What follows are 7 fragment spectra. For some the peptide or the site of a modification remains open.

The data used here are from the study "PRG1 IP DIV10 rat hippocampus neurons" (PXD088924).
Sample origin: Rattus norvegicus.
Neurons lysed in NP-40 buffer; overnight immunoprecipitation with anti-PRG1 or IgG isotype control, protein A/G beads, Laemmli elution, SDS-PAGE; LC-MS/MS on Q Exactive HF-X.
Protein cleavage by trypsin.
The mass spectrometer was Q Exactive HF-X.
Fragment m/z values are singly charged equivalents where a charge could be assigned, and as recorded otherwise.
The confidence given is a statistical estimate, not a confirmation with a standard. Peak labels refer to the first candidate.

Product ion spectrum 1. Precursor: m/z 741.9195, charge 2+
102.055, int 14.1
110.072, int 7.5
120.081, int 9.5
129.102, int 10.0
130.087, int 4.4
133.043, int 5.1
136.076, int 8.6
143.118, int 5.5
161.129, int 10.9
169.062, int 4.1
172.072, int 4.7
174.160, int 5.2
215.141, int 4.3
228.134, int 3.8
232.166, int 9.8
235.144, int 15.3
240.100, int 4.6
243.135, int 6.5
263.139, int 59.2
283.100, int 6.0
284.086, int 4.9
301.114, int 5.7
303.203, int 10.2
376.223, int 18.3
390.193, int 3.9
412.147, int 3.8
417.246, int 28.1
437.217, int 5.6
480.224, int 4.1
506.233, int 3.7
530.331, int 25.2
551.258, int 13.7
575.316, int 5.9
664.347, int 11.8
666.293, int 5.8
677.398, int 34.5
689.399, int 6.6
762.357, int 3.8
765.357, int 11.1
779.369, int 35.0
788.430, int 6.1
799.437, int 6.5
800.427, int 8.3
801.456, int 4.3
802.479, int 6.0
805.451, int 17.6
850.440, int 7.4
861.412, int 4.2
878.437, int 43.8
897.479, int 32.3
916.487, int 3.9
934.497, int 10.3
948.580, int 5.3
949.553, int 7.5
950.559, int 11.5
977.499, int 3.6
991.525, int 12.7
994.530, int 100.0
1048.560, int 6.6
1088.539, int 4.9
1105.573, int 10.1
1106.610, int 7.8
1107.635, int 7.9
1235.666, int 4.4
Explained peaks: 800.43 (y7), 897.48 (y8 +P), 994.53 (y9 +P), 263.14 (b2 +VY), 376.22 (b3 +I), 977.50 (y9-NH3), 235.14 (a2), 102.06 (immonium E), 136.08 (immonium Y)
Possible sequences:
- VYILPPPAEQLSR (0.90)
PTMs: none
Calculated monoisotopic mass: 1481.8242 Da
Error: +0.2 ppm
Backbone bonds with an ion: 5 of 12

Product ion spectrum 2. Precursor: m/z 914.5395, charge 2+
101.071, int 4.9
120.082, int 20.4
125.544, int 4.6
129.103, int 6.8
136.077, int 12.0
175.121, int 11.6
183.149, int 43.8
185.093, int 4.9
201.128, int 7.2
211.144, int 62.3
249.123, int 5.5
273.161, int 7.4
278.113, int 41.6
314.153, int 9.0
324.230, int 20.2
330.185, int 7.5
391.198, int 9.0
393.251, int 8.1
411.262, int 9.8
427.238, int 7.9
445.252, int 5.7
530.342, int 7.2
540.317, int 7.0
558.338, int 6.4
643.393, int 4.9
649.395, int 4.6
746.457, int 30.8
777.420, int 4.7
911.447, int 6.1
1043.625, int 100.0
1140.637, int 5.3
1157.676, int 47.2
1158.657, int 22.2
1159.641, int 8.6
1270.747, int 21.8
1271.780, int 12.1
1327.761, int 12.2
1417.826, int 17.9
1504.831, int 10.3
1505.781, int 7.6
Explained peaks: 175.12 (y1 +R), 649.40 (y5), 746.46 (y6 +P), 1043.63 (y9 +PSI), 1157.68 (y10 +N), 1270.75 (y11 +I), 1417.83 (y12 +F), 1504.83 (y13 +S), 211.14 (b2 +PL), 324.23 (b3 +L), 411.26 (b4 +S), 558.34 (b5 +F), 1140.64 (y10-NH3), 393.25 (b4-H2O), 540.32 (b5-H2O), 183.15 (a2), 185.09 (internal PS), 249.12 (internal TF), 120.08 (immonium F)
Possible sequences:
- PLLSFINPSIPITFLR (0.99)
PTMs: none
Calculated monoisotopic mass: 1827.0658 Da
Error: -0.8 ppm
Backbone bonds with an ion: 9 of 15

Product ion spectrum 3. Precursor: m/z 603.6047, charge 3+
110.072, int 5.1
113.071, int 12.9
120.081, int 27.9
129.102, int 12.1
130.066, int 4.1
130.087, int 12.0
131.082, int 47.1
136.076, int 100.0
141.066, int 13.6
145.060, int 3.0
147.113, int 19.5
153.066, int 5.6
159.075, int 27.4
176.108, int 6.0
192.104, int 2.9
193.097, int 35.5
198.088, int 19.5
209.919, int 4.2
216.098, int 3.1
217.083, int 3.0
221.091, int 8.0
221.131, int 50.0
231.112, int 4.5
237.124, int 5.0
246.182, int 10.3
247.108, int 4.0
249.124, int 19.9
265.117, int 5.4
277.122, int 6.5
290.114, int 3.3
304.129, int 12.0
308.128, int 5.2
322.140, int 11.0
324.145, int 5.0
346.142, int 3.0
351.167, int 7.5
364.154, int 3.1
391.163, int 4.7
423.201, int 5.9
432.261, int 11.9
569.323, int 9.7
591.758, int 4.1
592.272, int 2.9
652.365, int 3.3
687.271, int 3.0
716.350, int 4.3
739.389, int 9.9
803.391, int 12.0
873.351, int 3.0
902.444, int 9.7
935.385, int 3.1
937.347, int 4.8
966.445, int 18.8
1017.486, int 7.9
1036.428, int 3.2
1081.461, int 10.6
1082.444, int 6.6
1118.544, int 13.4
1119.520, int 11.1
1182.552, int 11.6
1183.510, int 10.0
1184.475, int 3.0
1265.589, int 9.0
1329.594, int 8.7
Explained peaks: 147.11 (y1 +K), 246.18 (y2 +V), 432.26 (y3 +W), 569.32 (y4 +H), 803.39 (y6 +AM[+31.9898]), 966.45 (y7 +Y), 1081.46 (y8 +D), 591.76 (y9^2+ +T), 1329.59 (y10 +F), 159.08 (b2 +AS), 216.10 (b3 +G), 129.10 (y1-H2O), 130.09 (y1-NH3), 141.07 (b2-H2O), 198.09 (b3-H2O), 131.08 (a2), 145.06 (internal SG), 193.10 (internal GY-CO), 217.08 (internal TD), 221.09 (internal GY), 221.13 (internal TF-CO), 231.11 (internal TF-H2O), 237.12 (internal YT-CO), 247.11 (internal YT-H2O), 249.12 (internal TF), 265.12 (internal YT), 304.13 (internal GYT-H2O), 322.14 (internal GYT), 324.15 (internal HW), 110.07 (immonium H), 120.08 (immonium F), 136.08 (immonium Y)
Possible sequences:
- ASGYTFTDYAM[+31.9898]HWVK (0.90)
PTMs: dioxidation on M11
Calculated monoisotopic mass: 1807.7876 Da
Error: +2.6 ppm
Backbone bonds with an ion: 11 of 14

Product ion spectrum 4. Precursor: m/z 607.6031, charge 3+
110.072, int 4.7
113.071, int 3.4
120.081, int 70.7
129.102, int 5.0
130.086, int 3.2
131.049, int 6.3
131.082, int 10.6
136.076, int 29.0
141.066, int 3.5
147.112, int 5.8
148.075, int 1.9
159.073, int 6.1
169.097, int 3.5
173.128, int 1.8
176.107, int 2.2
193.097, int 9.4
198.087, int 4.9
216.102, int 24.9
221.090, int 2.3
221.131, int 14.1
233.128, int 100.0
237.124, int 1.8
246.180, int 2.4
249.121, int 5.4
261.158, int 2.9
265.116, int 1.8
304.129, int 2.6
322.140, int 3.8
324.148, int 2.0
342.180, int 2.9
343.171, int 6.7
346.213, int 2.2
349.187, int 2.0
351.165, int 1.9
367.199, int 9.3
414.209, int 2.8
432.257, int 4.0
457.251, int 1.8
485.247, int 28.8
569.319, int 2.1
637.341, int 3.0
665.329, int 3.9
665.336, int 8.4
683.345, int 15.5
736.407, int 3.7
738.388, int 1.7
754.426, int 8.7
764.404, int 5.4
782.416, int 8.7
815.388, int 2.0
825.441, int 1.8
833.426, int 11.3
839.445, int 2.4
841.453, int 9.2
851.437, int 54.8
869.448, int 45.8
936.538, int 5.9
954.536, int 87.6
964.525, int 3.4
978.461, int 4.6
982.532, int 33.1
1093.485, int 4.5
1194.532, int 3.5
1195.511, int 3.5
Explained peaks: 147.11 (y1 +K), 246.18 (y2 +V), 432.26 (y3 +W), 569.32 (y4 +H), 815.39 (y6 +N[+0.9840]M), 978.46 (y7 +Y), 1093.49 (y8 +D), 1194.53 (y9 +T), 216.10 (b3 +ASG), 129.10 (y1-H2O), 130.09 (y1-NH3), 683.35 (y5-NH3), 141.07 (b2-H2O), 198.09 (b3-H2O), 131.08 (a2), 304.13 (internal GYT-H2O), 322.14 (internal GYT), 110.07 (immonium H), 120.08 (immonium F), 136.08 (immonium Y)
Possible sequences:
- ASGYTFTDYN[+0.9840]MHWVK (0.90)
PTMs: deamidation on N10
Calculated monoisotopic mass: 1819.7876 Da
Error: -0.1 ppm
Backbone bonds with an ion: 9 of 14

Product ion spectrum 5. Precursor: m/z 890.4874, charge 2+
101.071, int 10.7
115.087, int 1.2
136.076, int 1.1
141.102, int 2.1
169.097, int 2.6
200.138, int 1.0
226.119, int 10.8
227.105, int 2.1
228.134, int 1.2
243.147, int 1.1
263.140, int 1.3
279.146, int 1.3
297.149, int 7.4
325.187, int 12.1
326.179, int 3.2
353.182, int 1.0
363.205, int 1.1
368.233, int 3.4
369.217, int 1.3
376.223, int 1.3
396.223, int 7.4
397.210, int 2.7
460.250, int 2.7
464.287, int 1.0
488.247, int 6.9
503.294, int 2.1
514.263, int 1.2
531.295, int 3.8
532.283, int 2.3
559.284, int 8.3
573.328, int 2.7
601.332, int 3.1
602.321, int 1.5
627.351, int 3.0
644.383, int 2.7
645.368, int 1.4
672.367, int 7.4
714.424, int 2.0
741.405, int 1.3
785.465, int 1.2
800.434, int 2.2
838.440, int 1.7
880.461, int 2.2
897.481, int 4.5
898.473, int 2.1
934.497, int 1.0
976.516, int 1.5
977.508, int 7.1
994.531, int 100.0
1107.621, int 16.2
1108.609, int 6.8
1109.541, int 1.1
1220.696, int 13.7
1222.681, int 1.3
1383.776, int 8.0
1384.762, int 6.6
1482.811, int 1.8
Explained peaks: 503.29 (y4), 800.43 (y7 +PAE), 897.48 (y8 +P), 994.53 (y9 +P), 1107.62 (y10 +L), 1220.70 (y11 +I), 1383.78 (y12 +Y), 1482.81 (y13 +V), 169.10 (b2 +AP), 396.22 (b4 +QV), 559.28 (b5 +Y), 672.37 (b6 +I), 785.47 (b7 +L), 880.46 (y8-NH3), 976.52 (y9-H2O), 977.51 (y9-NH3), 279.15 (b3-H2O), 141.10 (a2), 531.30 (a5), 200.14 (internal QV-CO), 226.12 (internal PQ), 228.13 (internal QV), 263.14 (internal VY), 325.19 (internal PQV), 363.21 (internal PPPA), 376.22 (internal VYI), 488.25 (internal PQVY), 601.33 (internal PQVYI), 101.07 (immonium Q), 136.08 (immonium Y)
Possible sequences:
- APQVYILPPPAEQLSR with an M+1 precursor (0.90)
PTMs: none
Calculated monoisotopic mass: 1777.9727 Da
Backbone bonds with an ion: 9 of 15

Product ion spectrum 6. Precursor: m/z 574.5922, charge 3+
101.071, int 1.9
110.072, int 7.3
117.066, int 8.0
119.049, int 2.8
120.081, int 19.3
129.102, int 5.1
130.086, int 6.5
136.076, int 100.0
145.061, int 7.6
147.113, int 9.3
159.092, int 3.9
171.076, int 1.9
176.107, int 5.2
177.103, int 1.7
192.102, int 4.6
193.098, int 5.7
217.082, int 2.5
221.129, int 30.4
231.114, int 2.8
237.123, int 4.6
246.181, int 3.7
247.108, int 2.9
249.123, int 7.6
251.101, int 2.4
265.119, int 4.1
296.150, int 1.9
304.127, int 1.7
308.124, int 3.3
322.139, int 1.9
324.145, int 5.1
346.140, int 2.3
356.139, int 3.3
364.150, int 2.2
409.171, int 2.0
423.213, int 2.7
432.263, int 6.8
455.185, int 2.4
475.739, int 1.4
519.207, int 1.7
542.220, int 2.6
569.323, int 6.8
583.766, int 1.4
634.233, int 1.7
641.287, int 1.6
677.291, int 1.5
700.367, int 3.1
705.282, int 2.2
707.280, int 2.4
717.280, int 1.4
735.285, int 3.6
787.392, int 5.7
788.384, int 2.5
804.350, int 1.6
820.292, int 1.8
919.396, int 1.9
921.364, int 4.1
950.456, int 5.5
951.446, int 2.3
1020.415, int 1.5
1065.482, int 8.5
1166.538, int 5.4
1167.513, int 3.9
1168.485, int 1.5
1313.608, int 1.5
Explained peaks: 147.11 (y1 +K), 246.18 (y2 +V), 432.26 (y3 +W), 569.32 (y4 +H), 787.39 (y6 +AM[+15.9949]), 950.46 (y7 +Y), 475.74 (y7^2+), 1065.48 (y8 +D), 1166.54 (y9 +T), 583.77 (y9^2+), 1313.61 (y10 +F), 145.06 (b2 +SG), 308.12 (b3 +Y), 409.17 (b4 +T), 129.10 (y1-H2O), 130.09 (y1-NH3), 117.07 (a2), 217.08 (internal TD), 221.13 (internal TF-CO), 231.11 (internal TF-H2O), 237.12 (internal YT-CO), 247.11 (internal YT-H2O), 249.12 (internal TF), 265.12 (internal YT), 296.15 (internal HW-CO), 304.13 (internal GYT-H2O), 322.14 (internal GYT), 324.15 (internal HW), 346.14 (internal FTD-H2O), 356.14 (internal AM[+15.9949]H), 364.15 (internal FTD), 423.21 (internal HWV), 542.22 (internal AM[+15.9949]HW), 110.07 (immonium H), 120.08 (immonium F), 136.08 (immonium Y), 159.09 (immonium W)
Possible sequences:
- SGYTFTDYAM[+15.9949]HWVK (0.99)
PTMs: oxidation on M10
Calculated monoisotopic mass: 1720.7555 Da
Error: -0.4 ppm
Backbone bonds with an ion: 11 of 13

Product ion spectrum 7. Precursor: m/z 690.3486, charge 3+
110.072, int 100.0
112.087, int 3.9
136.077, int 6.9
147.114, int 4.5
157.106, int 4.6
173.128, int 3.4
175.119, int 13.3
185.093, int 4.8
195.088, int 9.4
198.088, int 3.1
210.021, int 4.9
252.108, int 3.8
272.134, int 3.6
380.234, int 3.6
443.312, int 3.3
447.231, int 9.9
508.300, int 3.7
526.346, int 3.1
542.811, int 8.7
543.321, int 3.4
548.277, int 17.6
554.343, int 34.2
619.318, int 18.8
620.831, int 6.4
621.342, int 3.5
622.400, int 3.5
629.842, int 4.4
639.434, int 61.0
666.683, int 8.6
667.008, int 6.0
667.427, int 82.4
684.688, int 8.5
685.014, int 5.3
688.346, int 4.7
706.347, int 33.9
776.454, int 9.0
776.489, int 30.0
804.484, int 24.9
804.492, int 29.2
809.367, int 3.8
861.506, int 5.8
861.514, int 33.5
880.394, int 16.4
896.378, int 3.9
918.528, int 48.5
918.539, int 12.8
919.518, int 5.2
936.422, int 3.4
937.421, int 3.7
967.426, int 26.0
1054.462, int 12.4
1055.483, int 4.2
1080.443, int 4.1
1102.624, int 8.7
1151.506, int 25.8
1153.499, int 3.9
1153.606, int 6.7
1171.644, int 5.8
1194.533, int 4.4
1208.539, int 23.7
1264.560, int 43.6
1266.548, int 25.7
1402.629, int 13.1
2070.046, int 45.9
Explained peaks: 175.12 (y1 +R), 447.23 (y4 +GTN), 548.28 (y5 +T), 619.32 (y6 +A), 706.35 (y7 +S), 880.39 (y8 +C[+71.0371]), 967.43 (y9 +S), 1054.46 (y10 +S), 1151.51 (y11 +P), 1208.54 (y12 +G), 1402.63 (y14 +HG), 554.34 (b5), 667.43 (b6 +L), 804.48 (b7 +H), 861.51 (b8 +G), 918.53 (b9 +G), 508.30 (b10^2+ +P), 1102.62 (b11 +S), 272.13 (y2-NH3), 688.35 (y7-H2O), 542.81 (b11-H2O^2+), 1171.64 (b12-H2O), 526.35 (a5), 639.43 (a6), 776.49 (a7), 185.09 (internal PS), 195.09 (internal HG), 252.11 (internal HGG), 110.07 (immonium H), 112.09 (immonium R-NH3)
Possible sequences:
- RVLGQLHGGPSSC[+71.0371]SATGTNR (0.75)